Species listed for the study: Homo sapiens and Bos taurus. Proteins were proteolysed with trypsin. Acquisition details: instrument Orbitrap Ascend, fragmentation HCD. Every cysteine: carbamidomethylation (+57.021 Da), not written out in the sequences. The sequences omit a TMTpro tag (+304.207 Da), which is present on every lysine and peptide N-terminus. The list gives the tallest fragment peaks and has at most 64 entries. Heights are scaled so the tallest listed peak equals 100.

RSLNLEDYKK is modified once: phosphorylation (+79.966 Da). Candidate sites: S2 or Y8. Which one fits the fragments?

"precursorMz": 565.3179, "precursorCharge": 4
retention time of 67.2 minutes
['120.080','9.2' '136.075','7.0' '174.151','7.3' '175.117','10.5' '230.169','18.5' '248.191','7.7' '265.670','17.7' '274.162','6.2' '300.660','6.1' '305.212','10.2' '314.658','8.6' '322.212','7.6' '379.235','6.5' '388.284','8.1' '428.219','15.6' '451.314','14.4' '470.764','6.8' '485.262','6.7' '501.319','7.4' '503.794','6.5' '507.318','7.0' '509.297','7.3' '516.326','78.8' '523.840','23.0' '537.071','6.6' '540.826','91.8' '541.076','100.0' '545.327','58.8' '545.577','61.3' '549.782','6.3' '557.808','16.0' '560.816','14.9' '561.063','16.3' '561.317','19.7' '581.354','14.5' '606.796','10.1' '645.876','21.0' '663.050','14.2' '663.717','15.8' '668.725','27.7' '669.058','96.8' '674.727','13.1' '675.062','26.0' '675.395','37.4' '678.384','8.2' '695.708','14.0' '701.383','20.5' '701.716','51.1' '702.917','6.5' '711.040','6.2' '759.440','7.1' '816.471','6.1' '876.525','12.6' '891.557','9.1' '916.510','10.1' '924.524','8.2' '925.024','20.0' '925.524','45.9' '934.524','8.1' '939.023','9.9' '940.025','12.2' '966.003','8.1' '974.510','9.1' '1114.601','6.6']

b4(2+) at 428.219, y3(2+) at 523.840 and y5(2+) at 645.876: consistent with S2, not with Y8. The answer is S2, corresponding to RS[Phospho]LNLEDYKK.

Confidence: 99%
Labelled peaks: [(451.31, "y1"), (523.84, "y3(2+)"), (581.35, "y4(2+)"), (645.88, "y5(2+)"), (759.44, "y7(2+)"), (314.66, "b2(2+)"), (428.22, "b4(2+)"), (606.80, "b7(2+)"), (265.67, "b2-98(2+)"), (322.21, "b3-98(2+)"), (379.24, "b4-98(2+)"), (1114.60, "b7-98"), (557.81, "b7-98(2+)"), (540.83, "prec-98(4+)"), (560.82, "prec-18(4+)"), (561.06, "prec-17(4+)"), (136.08, "imm Y"), (305.21, "intact tag"), (541.08, "prec-98(4+) M+1"), (561.32, "prec-17(4+) M+1")]